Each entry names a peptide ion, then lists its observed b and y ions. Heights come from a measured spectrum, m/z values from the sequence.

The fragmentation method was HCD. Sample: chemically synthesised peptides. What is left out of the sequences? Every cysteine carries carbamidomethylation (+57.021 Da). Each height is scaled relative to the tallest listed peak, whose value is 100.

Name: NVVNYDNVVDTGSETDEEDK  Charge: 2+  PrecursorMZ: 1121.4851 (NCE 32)
[147.11,4] y_1
[214.12,100] b_2
[262.14,12] y_2
[313.19,43] b_3
[391.18,8] y_3
[427.23,15] b_4
[520.22,23] y_4
[590.29,13] b_5
[635.25,23] y_5
[705.32,16] b_6
[736.30,30] y_6
[819.36,7] b_7
[865.34,14] y_7
[918.43,13] b_8
[952.37,18] y_8
[1009.40,47] y_9
[1017.50,2] b_9
[1110.44,64] y_10
[1225.47,83] y_11
[1290.60,2] b_12
[1324.54,94] y_12
[1423.61,19] y_13
[1537.65,21] y_14
[1652.68,25] y_15
[1815.74,9] y_16
[1929.78,13] y_17

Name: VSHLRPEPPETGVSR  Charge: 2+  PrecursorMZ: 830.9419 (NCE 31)
[175.12,22] y_1
[324.17,19] b_3
[437.25,7] b_4
[519.29,35] y_5
[593.35,30] b_5
[612.82,5] y_11++
[650.84,17] b_12++
[669.36,10] y_12++
[700.37,5] b_13++
[737.89,8] y_13++
[743.89,6] b_14++
[819.45,82] b_7
[842.44,100] y_8
[1068.53,64] y_10
[1142.60,27] b_10
[1300.66,5] b_12
[1399.73,5] b_13
[1486.76,6] b_14

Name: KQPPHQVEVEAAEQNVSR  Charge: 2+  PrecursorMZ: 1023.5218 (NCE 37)
[175.12,15] y_1
[262.15,8] y_2
[603.32,25] y_5
[732.36,10] y_6
[798.39,36] y_14++
[803.40,17] y_7
[846.92,11] y_15++
[874.44,39] y_8
[895.45,100] y_16++
[1003.48,28] y_9
[1102.55,30] y_10
[1231.59,45] y_11
[1330.66,61] y_12
[1458.72,31] y_13
[1595.78,9] y_14
[1692.83,20] y_15

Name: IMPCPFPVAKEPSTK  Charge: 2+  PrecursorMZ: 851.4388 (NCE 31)
[147.11,3] y_1
[245.13,17] b_2
[248.16,4] y_2
[335.19,1] y_3
[342.18,2] b_3
[432.25,29] y_4
[478.77,20] y_9++
[502.22,19] b_4
[552.31,5] y_10++
[561.29,6] y_5
[599.27,2] b_5
[600.83,23] y_11++
[680.85,20] y_12++
[689.38,7] y_6
[729.38,100] y_13++
[746.34,1] b_6
[760.42,11] y_7
[794.90,13] y_14++
[843.39,2] b_7
[859.49,3] y_8
[956.54,52] y_9
[1103.61,6] y_10
[1200.66,83] y_11
[1270.63,2] b_11
[1360.69,4] y_12
[1457.75,18] y_13

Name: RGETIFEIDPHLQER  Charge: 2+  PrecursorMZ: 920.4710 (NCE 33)
[175.12,9] y_1
[343.17,3] b_3
[648.32,3] b_11++
[779.42,100] y_6
[833.42,6] b_7
[946.50,3] b_8
[1061.53,77] b_9

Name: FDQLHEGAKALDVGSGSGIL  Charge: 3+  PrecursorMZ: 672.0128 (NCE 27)
[132.10,54] y_1
[245.19,9] y_2
[263.10,4] b_2
[391.16,9] b_3
[504.25,5] b_4
[549.27,4] b_10++
[590.31,4] y_7
[605.81,4] b_11++
[641.30,8] b_5
[663.33,17] b_12++
[712.86,11] b_13++
[741.37,12] b_14++
[770.35,7] b_6
[784.89,11] b_15++
[813.40,12] b_16++
[856.92,10] b_17++
[885.43,100] b_18++
[898.41,11] b_8
[933.98,5] y_19++
[941.97,22] b_19++
[1026.50,4] b_9
[1325.65,4] b_12

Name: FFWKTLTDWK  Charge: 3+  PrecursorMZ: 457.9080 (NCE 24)
[147.11,10] y_1
[275.14,2] y_4++
[295.14,24] b_2
[333.19,64] y_2
[355.69,1] b_5++
[446.25,6] y_7++
[448.22,7] y_3
[481.22,2] b_3
[520.27,2] b_8++
[539.29,100] y_8++
[549.27,27] y_4
[609.32,2] b_4
[612.82,68] y_9++
[662.35,10] y_5
[710.37,6] b_5
[763.40,45] y_6
[891.49,19] y_7
[1039.52,1] b_8

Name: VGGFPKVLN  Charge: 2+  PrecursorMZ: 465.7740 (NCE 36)
[133.06,56] y_1
[157.10,58] b_2
[214.12,51] b_3
[246.14,9] y_2
[285.68,8] y_5++
[345.21,6] y_3
[361.19,5] b_4
[473.31,13] y_4
[570.36,100] y_5
[586.33,59] b_6
[685.40,12] b_7
[717.43,6] y_6
[774.45,4] y_7
[798.49,2] b_8
[831.47,18] y_8

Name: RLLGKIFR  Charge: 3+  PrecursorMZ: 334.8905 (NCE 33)
[175.12,49] y_1
[218.14,1] y_3++
[270.19,49] b_2
[282.19,2] y_4++
[322.19,100] y_2
[341.24,4] b_6++
[383.28,19] b_3
[435.27,99] y_3
[440.30,53] b_4
[563.37,7] y_4
[568.39,35] b_5
[620.39,17] y_5
[733.47,2] y_6

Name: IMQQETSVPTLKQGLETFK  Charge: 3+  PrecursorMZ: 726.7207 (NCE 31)
[147.11,14] y_1
[245.13,30] b_2
[294.18,16] y_2
[373.19,19] b_3
[395.23,14] y_3
[475.77,4] y_8++
[501.25,5] b_4
[524.27,7] y_4
[532.31,2] y_9++
[630.29,2] b_5
[631.36,100] y_11++
[680.90,14] y_12++
[694.38,18] y_6
[724.41,19] y_13++
[774.94,36] y_14++
[822.44,19] y_7
[839.46,33] y_15++
[903.49,29] y_16++
[950.53,29] y_8
[967.52,17] y_17++
[1016.52,1] b_18++
[1033.04,9] y_18++
[1063.61,8] y_9
[1164.66,5] y_10
[1261.72,87] y_11
[1360.78,4] y_12
[1447.82,2] y_13
[1548.86,2] y_14

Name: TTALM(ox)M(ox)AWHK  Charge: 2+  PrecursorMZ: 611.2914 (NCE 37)
[147.11,37] y_1
[203.10,54] b_2
[274.14,34] b_3
[284.17,100] y_2
[387.22,6] b_4
[418.18,15] y_6++
[470.25,40] y_3
[474.73,20] y_7++
[510.24,15] y_8++
[541.29,29] y_4
[560.77,2] y_9++
[688.32,38] y_5
[835.36,38] y_6
[948.44,17] y_7
[1019.48,17] y_8

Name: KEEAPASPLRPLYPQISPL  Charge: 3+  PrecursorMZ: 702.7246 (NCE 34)
[132.10,2] y_1
[229.15,100] y_2
[258.14,3] b_2
[316.19,15] y_3
[387.19,2] b_3
[458.22,7] b_4
[540.30,1] b_10++
[626.31,2] b_6
[645.36,4] b_12++
[726.90,18] b_13++
[775.42,2] b_14++
[839.45,15] b_15++
[895.99,4] b_16++
[939.51,5] b_17++
[1452.78,1] b_13